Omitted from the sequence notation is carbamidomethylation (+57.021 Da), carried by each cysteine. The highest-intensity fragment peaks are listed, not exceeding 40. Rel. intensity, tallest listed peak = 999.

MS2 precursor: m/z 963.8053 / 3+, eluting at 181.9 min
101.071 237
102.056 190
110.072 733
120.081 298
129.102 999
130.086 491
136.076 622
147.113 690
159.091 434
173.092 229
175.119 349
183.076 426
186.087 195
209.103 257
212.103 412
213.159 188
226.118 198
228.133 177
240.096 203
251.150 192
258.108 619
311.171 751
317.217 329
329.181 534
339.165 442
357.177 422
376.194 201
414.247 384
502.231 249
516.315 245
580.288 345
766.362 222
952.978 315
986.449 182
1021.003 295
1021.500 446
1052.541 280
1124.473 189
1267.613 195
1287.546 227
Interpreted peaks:
- 147.11: y(1) +K
- 317.22: y(3) +GL
- 516.32: y(5) +AQ
- 1021.00: y(19)++
- 258.11: b(3) +EAG
- 357.18: b(4) +V
- 986.45: b(9)
- 129.10: y(1)-H2O
- 130.09: y(1)-NH3
- 183.08: b(2)-H2O
- 240.10: b(3)-H2O
- 339.17: b(4)-H2O
- 502.23: b(5)-H2O
- 102.06: a(1)
- 173.09: a(2)
- 329.18: a(4)
- 186.09: int. QG
- 209.10: int. HA
- 228.13: int. QV
- 251.15: int. IH
- 101.07: immonium Q
- 110.07: immonium H
- 120.08: immonium F
- 136.08: immonium Y
- 1021.50: y(19)++ isotope
Sequences that fit:
1. EAGVYSEIHAGDVDDAFVRDQVAQGLK, probable
Mods: none
Theoretical neutral mass: 2888.3941 Da
Share of listed intensity explained: 67%
Bonds covered: 7 of 26
Protein: GMP synthase [glutamine-hydrolyzing] (guaA, Q7WK13)
Location: 24-50
Protein's organism: Bordetella bronchiseptica
Measured neutral mass: 2888.394 Da
Order not fixed by the main ion series: E1-G3, Y5-I8, A10-V22, A23-Q24, G25-L26

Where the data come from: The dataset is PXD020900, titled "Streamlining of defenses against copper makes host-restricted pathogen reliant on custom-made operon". The sample material stems from Bordetella bronchiseptica. The study examines how Bordetella species cope with copper excess. Bacteria grown in Stainer-Scholte medium with or without 2 mM CuSO4 were analysed by shotgun proteomics of soluble and insoluble fractions to find copper-induced proteins. The sample: material: cells; medium: Stainer-Scholte medium. Peptides were generated by digestion with trypsin. The instrument used was Q Exactive.